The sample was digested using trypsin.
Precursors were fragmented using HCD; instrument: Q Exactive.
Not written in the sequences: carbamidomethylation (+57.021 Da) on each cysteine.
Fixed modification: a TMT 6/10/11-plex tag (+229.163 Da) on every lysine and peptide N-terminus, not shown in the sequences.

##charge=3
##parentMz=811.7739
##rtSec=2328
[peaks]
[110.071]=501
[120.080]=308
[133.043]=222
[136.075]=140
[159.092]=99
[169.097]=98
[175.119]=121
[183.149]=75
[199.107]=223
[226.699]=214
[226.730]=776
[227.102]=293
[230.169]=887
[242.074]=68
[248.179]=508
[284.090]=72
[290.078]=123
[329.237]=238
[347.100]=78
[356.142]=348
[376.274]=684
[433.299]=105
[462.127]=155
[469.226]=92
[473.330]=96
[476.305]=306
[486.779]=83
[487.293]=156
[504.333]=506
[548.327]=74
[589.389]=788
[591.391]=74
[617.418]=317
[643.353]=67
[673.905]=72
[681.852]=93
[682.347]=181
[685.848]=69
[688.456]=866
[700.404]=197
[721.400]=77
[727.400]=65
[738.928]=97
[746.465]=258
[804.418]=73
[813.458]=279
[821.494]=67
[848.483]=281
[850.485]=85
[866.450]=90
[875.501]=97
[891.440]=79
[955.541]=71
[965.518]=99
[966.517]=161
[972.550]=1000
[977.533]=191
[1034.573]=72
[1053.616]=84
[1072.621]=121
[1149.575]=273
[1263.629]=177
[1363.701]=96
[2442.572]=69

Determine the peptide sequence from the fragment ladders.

For the precursor at m/z 811.7739 in charge state 3+, the neutral mass is 2432.300 Da.

y ions read from the C-terminal end; the starting point is water plus a proton (19.018):
y1 376.274: +357.256 = K(+229.16)
y2 504.333: +128.059 = Q
y3 617.418: +113.085 = L/I
y4 746.465: +129.047 = E
y5 875.501: +129.036 = E
y6 972.550: +97.049 = P
From the last y ion to the intact peptide (MH+): 1460.76 = residues not identified by this step

b ladder from the N-terminus, baseline proton = 1.007:
b1 329.237: +328.230 = V with the terminal +229.16
b2 476.305: +147.068 = F
b3 589.389: +113.084 = L/I
b4 688.456: +99.067 = V
b5 848.483: +160.027 = C(+57.02)
b6 977.533: +129.050 = E
b8 1149.575: +172.042 = possibly D + G
b9 1263.629: +114.054 = N

Between the cleavages of b 1263.629 and y 972.550, by the precursor mass: 198.14 = tentatively V + V

Sequence with mass gaps: VFLVCE[172.042]N[198.14]PEELQK. I and L are not distinguished.

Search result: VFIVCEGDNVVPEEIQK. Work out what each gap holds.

GD accounts for the 172.042 gap (calc. 172.048).
VV accounts for the 198.14 gap (calc. 198.137).
Calculated mass 2432.303 Da; observed 2432.300 Da.

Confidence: 0.99
Peak assignments:
imm F	120.080
imm C(cam)	133.043
internal PE-CO	199.107
internal PE	227.102
intact tag	230.169
internal CE	290.078
b_1	329.237
internal CEG	347.100
internal PEE	356.142
y_1	376.274
internal CEGD	462.127
internal PEEI	469.226
b_2	476.305
y_6++	486.779
y_2	504.333
b_3	589.389
y_3	617.418
b_4	688.456
y_4	746.465
b_5	848.483
y_5	875.501
y_6-NH3	955.541
y_6	972.550
b_6	977.533
y_7-H2O	1053.616
b_8	1149.575
b_9	1263.629
Likely co-fragmented peptide: NIDATM(+15.99)ILHDVPFTEDK (3+, m/z 811.76): b_4 643.353, y_4 721.400, b_6 891.440, y_6 965.518